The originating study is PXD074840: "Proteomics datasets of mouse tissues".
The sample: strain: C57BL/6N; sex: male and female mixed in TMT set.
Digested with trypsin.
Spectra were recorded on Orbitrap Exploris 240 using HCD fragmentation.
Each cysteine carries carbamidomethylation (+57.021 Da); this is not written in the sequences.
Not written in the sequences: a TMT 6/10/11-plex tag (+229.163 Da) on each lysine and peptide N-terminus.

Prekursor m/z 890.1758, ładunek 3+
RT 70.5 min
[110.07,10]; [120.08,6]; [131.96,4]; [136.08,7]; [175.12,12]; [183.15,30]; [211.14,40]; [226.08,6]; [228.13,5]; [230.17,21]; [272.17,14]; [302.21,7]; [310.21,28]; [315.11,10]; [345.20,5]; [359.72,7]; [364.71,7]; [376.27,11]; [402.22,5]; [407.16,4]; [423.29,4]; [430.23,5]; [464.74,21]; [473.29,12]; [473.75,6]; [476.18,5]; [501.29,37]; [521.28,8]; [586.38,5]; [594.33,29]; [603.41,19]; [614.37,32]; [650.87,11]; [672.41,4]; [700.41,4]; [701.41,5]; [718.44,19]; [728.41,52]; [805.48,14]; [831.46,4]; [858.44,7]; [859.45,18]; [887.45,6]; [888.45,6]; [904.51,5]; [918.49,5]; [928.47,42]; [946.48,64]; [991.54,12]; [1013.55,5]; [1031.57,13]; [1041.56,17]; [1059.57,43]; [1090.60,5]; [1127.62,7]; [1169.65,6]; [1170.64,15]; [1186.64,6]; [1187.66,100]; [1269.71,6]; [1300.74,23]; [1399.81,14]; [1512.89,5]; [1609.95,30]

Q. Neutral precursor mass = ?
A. A neutral mass of 2667.506 Da follows from (m/z − 1.00728) × 3.

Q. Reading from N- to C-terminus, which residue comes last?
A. R (arginine).

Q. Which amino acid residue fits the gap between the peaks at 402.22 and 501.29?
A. Taking the difference yields 99.07, in agreement with valine (V), residue mass 99.07.

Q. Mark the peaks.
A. 175.12 is y1, 603.41 is y3, 302.21 is y3^2, 718.44 is y4, 359.72 is y4^2, 904.51 is y6, 991.54 is y7, 1090.60 is y8, 1187.66 is y9, 594.33 is y9^2, 1300.74 is y10, 650.87 is y10^2, 1399.81 is y11, 700.41 is y11^2, 1512.89 is y12, 1609.95 is y13, 805.48 is y13^2, 345.20 is b1, 402.22 is b2, 501.29 is b3, 614.37 is b4, 728.41 is b5, 859.45 is b6, 946.48 is b7, 1059.57 is b8, 1269.71 is b10, 701.41 is y4-17, 1169.65 is y9-18, 1170.64 is y9-17, 928.47 is b7-18, 1041.56 is b8-18, 473.29 is a3, 586.38 is a4, 831.46 is a6, 918.49 is a7, 1031.57 is a8, 183.15 is int. IP-28, 211.14 is int. IP, 228.13 is int. IN, 310.21 is int. PIV, 423.29 is int. IPIV, 230.17 is whole tag

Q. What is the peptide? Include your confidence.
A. DGVINMSIPIVLPVSADDKAR
Certainty: confident, 99%

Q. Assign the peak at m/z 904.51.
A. Assignment for m/z 904.51: y6, i.e. the last 6 residues (ADDKAR), charge 1+.

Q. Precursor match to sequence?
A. Taking 890.1751 as the calculated m/z, the error equals +0.8 ppm.

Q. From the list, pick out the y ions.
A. y1, y3, y4, y6, y7, y8, y9, y10, y11, y12 and y13.